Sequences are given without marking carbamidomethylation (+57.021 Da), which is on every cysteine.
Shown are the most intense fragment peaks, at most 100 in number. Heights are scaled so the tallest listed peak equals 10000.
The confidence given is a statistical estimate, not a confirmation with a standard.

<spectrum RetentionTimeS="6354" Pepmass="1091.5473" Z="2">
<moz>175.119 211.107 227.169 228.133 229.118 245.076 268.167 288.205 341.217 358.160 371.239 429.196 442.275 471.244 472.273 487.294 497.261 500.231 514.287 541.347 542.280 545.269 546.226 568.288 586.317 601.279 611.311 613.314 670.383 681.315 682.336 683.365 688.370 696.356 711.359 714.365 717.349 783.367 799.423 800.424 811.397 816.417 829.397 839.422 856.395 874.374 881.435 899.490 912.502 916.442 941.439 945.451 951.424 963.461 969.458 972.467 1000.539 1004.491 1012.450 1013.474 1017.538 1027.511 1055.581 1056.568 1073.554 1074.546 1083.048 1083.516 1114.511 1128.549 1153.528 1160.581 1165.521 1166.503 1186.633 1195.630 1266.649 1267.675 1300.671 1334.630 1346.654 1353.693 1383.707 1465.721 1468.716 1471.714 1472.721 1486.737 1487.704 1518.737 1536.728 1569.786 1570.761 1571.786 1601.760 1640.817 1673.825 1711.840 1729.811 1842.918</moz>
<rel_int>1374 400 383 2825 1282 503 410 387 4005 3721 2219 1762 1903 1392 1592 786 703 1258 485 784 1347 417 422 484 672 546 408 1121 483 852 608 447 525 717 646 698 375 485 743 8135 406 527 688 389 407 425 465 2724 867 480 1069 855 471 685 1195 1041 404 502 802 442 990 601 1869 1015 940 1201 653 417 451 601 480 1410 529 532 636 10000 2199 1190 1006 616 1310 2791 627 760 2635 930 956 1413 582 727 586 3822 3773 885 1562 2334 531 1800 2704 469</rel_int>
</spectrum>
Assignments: [(175.119, "y1+"), (211.107, "b2-H2O+"), (229.118, "b2+"), (268.167, "internal VAP"), (358.160, "b3+"), (371.239, "y3+"), (429.196, "internal DELA"), (442.275, "y4+"), (471.244, "b4+"), (514.287, "a5+"), (541.347, "y5+"), (542.280, "b5+"), (613.314, "b6+"), (670.383, "y6+"), (696.356, "b7-H2O+"), (714.365, "b7+"), (799.423, "y7+"), (811.397, "b8-H2O+"), (829.397, "b8+"), (912.502, "y8+"), (916.442, "b9+"), (969.458, "b10-H2O+"), (1083.048, "parent-NH3++"), (1195.630, "y11+"), (1266.649, "y12+"), (1353.693, "y13+"), (1468.716, "y14+"), (1569.786, "y15+"), (1640.817, "y16+"), (1711.840, "y17+")]
Best match: LDELAATDSAPADIEEVAPVR
Assignment confidence: almost certain, 99%
Modified residues: none
Elemental formula: C93H152N24O36
Calculated mass: 2181.0801 Da
Error: -0.0 ppm
Share of listed intensity explained: 42%
Backbone bonds with an ion: 16 of 20
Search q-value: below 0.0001
Measured neutral mass: 2181.080 Da
Order not shown by the fragments: L1-D2, P11-D13, P19-V20

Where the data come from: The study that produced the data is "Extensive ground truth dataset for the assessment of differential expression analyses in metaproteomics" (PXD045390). Digestion protease: trypsin. Fragment spectra were generated by HCD and measured on Orbitrap Exploris 480.